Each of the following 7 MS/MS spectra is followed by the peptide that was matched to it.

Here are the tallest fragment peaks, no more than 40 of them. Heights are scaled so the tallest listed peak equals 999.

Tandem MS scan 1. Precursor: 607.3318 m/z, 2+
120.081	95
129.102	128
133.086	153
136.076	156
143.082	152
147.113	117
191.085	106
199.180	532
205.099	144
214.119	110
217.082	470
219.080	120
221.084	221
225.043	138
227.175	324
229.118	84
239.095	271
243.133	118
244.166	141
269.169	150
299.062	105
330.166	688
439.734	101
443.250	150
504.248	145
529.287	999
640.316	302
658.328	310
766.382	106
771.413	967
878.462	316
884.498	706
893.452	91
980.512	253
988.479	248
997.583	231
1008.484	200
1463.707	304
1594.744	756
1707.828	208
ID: TDLLLEPYNK[+8.0142]
Chance of being right: 99%
Runners-up: none
Chemical formula: C49[13C]6H88N10[15N]2O18 | Monoisotopic mass: 1212.6482 Da | Precursor error: +0.7 ppm | Cleavages seen: 6 of 9 | Taxon: Homo sapiens
Annotated peaks: 529.29 y4; 771.41 y6; 884.50 y7; 330.17 b3; 199.18 internal LL-CO; 217.08 b2; 227.18 internal LL; 658.33 y5; 640.32 y5-H2O; 997.58 y8; 136.08 immonium Y; 443.25 b4; 269.17 y2; 243.13 internal LE; 229.12 internal DL

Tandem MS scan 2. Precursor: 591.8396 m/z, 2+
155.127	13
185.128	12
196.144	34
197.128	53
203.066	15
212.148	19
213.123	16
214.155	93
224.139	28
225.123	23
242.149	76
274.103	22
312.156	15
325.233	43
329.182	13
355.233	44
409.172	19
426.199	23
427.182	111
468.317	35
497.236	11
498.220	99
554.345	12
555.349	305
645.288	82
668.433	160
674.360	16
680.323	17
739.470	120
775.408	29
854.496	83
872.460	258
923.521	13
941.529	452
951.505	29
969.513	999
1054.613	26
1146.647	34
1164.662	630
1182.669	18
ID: QLSDAISIIGR[+10.0083]
Chance of being right: 99%
Runners-up: none
Chemical formula: C44[13C]6H89N11[15N]4O17 | Monoisotopic mass: 1181.6644 Da | Precursor error: +0.2 ppm | Cleavages seen: 10 of 10 | Taxon: Homo sapiens
Annotated peaks: 941.53 b9; 555.35 y5; 668.43 y6; 739.47 y7; 427.18 b4-NH3; 498.22 b5-NH3; 214.16 a2; 854.50 y8; 242.15 b2; 355.23 y3; 468.32 y4; 224.14 b2-H2O; 1054.61 y10; 225.12 b2-NH3; 426.20 b4-H2O; 274.10 internal SDA; 1182.67 prec; 312.16 b3-NH3; 203.07 internal SD; 329.18 b3; 923.52 b9-H2O; 185.13 y1; 497.24 b5-H2O

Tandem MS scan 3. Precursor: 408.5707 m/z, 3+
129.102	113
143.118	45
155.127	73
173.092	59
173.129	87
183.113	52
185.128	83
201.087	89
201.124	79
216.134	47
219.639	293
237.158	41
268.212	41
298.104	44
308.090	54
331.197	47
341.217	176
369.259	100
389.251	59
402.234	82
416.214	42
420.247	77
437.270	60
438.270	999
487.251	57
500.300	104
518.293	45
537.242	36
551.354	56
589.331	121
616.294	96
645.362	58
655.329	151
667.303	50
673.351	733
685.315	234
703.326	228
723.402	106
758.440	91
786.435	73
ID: K[+8.0142]GHAVGDIPGVR[+10.0083]
Chance of being right: 99%
Runners-up: none
Chemical formula: C40[13C]12H88N12[15N]6O15 | Monoisotopic mass: 1222.6901 Da | Precursor error: +0.1 ppm | Cleavages seen: 7 of 11 | Taxon: Homo sapiens
Annotated peaks: 438.27 y4; 673.35 b7; 219.64 y4^2; 341.22 y3; 723.40 y7; 758.44 a8; 185.13 y1; 402.23 b4; 786.44 b8; 551.35 y5; 331.20 b3

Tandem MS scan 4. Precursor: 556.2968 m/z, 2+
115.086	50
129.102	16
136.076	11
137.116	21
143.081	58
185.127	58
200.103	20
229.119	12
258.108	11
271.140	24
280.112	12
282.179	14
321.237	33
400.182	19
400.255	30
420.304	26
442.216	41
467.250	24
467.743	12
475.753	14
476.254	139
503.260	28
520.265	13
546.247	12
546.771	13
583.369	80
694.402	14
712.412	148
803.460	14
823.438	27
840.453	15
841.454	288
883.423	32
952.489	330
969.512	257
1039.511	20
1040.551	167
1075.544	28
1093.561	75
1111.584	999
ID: AAQEEYVK[+8.0142]R[+10.0083]
Chance of being right: 99%
Runners-up: none
Chemical formula: C35[13C]12H76N8[15N]6O16 | Monoisotopic mass: 1110.5788 Da | Precursor error: +0.2 ppm | Cleavages seen: 8 of 8 | Taxon: Homo sapiens
Annotated peaks: 1111.58 prec; 952.49 y7-NH3; 841.45 y6; 969.51 y7; 1040.55 y8; 712.41 y5; 476.25 y7-H2O^2; 583.37 y4; 185.13 y1; 143.08 b2; 115.09 a2; 321.24 y2; 823.44 y6-H2O; 420.30 y3; 271.14 b3; 200.10 internal AQ; 400.18 b4; 694.40 y5-H2O; 258.11 internal QE; 136.08 immonium Y

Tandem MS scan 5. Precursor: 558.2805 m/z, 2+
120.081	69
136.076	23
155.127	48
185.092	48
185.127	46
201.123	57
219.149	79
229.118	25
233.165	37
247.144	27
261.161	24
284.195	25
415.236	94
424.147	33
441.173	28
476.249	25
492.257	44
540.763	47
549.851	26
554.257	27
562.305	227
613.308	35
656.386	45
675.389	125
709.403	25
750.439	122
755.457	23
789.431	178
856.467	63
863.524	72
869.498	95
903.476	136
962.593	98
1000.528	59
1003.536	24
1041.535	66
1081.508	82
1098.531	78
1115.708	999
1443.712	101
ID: DPNNLFMVR[+10.0083]
Chance of being right: 99%
Runners-up: none
Chemical formula: C42[13C]6H76N10[15N]4O14S | Monoisotopic mass: 1114.5469 Da | Precursor error: -0.4 ppm | Cleavages seen: 8 of 8 | Taxon: Homo sapiens
Annotated peaks: 562.31 y4; 789.43 y6; 903.48 y7; 675.39 y5; 415.24 y3; 120.08 immonium F; 1000.53 y8; 185.09 a2; 185.13 y1; 492.26 y8-NH3^2; 424.15 b4-NH3; 441.17 b4; 554.26 b5; 284.20 y2

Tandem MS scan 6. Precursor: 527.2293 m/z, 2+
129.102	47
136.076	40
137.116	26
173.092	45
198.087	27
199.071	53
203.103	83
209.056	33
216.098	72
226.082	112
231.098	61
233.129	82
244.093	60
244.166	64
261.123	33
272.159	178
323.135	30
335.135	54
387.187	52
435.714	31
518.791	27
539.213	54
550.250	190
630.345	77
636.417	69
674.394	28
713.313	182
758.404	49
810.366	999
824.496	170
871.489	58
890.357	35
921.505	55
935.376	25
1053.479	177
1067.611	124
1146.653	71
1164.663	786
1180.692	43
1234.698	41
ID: ENPYYDSR[+10.0083]
Chance of being right: 99%
Runners-up: none
Chemical formula: C39[13C]6H62N8[15N]4O17 | Monoisotopic mass: 1052.4439 Da | Precursor error: +0.2 ppm | Cleavages seen: 5 of 7 | Taxon: Homo sapiens
Annotated peaks: 810.37 y6; 550.25 y4; 713.31 y5; 272.16 y2; 226.08 b2-H2O; 233.13 internal PY-CO; 216.10 a2; 244.09 b2; 539.21 internal PYYD; 387.19 y3; 136.08 immonium Y; 261.12 internal PY; 323.14 b3-H2O

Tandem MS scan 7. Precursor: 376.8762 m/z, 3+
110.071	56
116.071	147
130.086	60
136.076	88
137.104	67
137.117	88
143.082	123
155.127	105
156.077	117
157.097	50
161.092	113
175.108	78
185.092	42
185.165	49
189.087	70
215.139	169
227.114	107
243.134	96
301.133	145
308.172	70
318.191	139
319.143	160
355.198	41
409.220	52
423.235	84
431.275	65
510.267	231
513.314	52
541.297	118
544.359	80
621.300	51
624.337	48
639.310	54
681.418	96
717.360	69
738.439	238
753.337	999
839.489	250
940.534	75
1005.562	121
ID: STTTGHLIYK[+8.0142]
Chance of being right: 99%
Runners-up: none
Chemical formula: C44[13C]6H81N11[15N]2O16 | Monoisotopic mass: 1127.6066 Da | Precursor error: +0.1 ppm | Cleavages seen: 8 of 9
Annotated peaks: 839.49 y7; 738.44 y6; 318.19 y2; 161.09 a2; 155.13 y1; 681.42 y5; 136.08 immonium Y; 137.12 y1-H2O; 544.36 y4; 940.53 y8; 308.17 internal GHL; 189.09 b2; 431.28 y3; 110.07 immonium H; 409.22 internal TGHL

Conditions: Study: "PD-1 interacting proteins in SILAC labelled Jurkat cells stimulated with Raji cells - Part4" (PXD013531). Taxonomy: Homo sapiens. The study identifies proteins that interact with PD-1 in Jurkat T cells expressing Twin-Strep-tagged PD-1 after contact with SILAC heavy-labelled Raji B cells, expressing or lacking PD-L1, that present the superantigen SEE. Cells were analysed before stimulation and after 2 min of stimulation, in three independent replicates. Experimental condition: strain: Jurkat T cells with heavy-labelled Raji B cells; material: PD-1-OST affinity-purified complexes from cell lysate; extract: Strep-Tactin affinity purification. Protease used: trypsin. Spectrometer: Orbitrap Fusion Lumos. Fragment peaks have been charge-reduced to 1+ wherever their charge could be determined.